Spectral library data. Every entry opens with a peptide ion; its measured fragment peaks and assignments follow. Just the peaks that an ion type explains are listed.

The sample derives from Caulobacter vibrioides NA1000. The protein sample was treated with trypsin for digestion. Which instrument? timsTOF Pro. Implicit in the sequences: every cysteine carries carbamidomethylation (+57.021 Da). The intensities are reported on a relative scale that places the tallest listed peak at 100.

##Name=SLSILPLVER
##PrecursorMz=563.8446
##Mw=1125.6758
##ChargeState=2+
| mass | Rel. Int. | label |
| :-: | :-: | :-: |
| 270.141 | 10 | b3-H2O |
| 307.184 | 9 | y5^2 |
| 383.231 | 16 | b4-H2O |
| 401.237 | 9 | b4 |
| 423.296 | 2 | internal LPLV |
| 427.290 | 3 | internal LSIL |
| 439.252 | 4 | internal PLVE |
| 496.314 | 5 | b5-H2O |
| 516.312 | 6 | y4 |
| 555.335 | 3 | precursor-NH3^2 |
| 613.364 | 100 | y5 |
| 726.449 | 31 | y6 |
| 839.526 | 12 | y7 |
| 926.563 | 46 | y8 |
Confidence: confident, 99%